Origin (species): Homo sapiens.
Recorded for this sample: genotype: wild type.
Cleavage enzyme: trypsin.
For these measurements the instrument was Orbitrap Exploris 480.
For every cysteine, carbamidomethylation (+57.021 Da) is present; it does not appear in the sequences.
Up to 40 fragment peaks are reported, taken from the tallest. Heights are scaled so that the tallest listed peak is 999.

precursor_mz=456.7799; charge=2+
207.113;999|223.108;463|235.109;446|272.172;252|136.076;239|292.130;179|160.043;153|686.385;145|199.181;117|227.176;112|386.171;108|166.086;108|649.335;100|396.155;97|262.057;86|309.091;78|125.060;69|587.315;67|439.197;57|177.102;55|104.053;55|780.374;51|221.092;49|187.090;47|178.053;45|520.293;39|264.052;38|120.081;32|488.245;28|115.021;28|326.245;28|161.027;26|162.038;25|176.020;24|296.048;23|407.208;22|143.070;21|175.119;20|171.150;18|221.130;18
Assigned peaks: 175.119 -> y1 +R; 272.172 -> y2 +P; 488.245 -> y4 +TD; 587.315 -> y5 +V; 686.385 -> y6 +V; 227.176 -> b2 +LL; 326.245 -> b3 +V; 199.181 -> a2
Putative IDs:
* LLVVTDPR	98%
Modifications: none
Formula: C41H73N11O12
Precursor error: +1.3 ppm
Share of listed intensity explained: 17%
Bonds covered: 5 of 7
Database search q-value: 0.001
Likely interfering peptide: MMEIMTR, 2+, precursor 456.21. Ions: 407.208 -> y3; 520.293 -> y4; 649.335 -> y5; 780.374 -> y6